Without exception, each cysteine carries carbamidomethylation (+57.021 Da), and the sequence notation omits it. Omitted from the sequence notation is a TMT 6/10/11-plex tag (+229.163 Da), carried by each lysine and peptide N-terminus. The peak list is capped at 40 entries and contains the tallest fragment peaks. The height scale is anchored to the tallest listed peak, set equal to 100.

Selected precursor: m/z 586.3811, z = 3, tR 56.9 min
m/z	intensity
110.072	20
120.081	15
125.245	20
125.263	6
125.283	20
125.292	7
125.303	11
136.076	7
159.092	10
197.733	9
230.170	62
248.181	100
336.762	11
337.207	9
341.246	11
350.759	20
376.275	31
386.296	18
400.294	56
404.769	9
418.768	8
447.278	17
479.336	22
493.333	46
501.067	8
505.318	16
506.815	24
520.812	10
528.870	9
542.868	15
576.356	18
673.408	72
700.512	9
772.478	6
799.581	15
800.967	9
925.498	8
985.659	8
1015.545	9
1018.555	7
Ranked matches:
- KLVWVPAEK (99%)
Mods: only the fixed ones; Formula: C76[13C]12H144N15[15N]3O18; Calculated monoisotopic mass: 1756.1220 Da; Taxon: Gadus morhua; Measured neutral mass: 1756.121 Da
Fragment assignments: 159.092: imm. W; 230.170: intact tag; 337.207: y4²⁺; 350.759: b2²⁺; 376.275: y1; 400.294: b3²⁺; 493.333: b4²⁺; 505.318: y2; 542.868: b5²⁺; 576.356: y3; 673.408: y4; 700.512: b2; 772.478: y5; 799.581: b3; 985.659: b4

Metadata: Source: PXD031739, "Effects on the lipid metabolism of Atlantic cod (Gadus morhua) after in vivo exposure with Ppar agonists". The sample material stems from Gadus morhua. Juvenile male Atlantic cod were injected with the Ppar agonists WY-14,643 or GW501516 at low and high dose, or with solvent control. Liver proteomics with TMT 10-plex labelling was used to study effects on lipid metabolism. Sample details: material: liver. The digest was prepared with trypsin. Acquisition: HCD on Q Exactive.